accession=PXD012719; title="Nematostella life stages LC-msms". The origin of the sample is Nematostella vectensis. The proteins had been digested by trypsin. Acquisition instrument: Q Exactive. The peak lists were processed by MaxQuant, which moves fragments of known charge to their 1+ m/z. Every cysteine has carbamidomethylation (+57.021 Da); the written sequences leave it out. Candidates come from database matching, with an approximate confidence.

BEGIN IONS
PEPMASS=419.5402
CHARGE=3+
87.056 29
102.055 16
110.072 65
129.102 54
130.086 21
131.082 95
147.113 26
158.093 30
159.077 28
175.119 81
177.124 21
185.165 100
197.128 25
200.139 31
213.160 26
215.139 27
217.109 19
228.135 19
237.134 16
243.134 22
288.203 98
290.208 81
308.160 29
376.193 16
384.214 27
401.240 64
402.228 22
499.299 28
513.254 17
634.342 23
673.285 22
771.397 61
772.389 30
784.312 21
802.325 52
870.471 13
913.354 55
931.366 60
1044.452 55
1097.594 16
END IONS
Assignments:
- y(1), 175.119
- y(3), 376.193
- y(4), 513.254
- y(5), 673.285
- y(6), 802.325
- y(7), 931.366
- y(8), 1044.452
- b(2), 213.160
- y(1)-NH3, 158.093
- y(6)-H2O, 784.312
- y(7)-H2O, 913.354
- a(2), 185.165
- imm. N, 87.056
- imm. E, 102.055
- imm. H, 110.072
Peptide matches:
  LVIEECHNSR, probability 99%
Mods: only the fixed ones; Formula: C51H85N17O18S; Calculated mass: 1255.5979 Da; Precursor error: +0.7 ppm; Matched intensity: 42%; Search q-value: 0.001; Cleavage: one end was not made by the enzyme; Residues the ladder does not order: L1-V2, N8-S9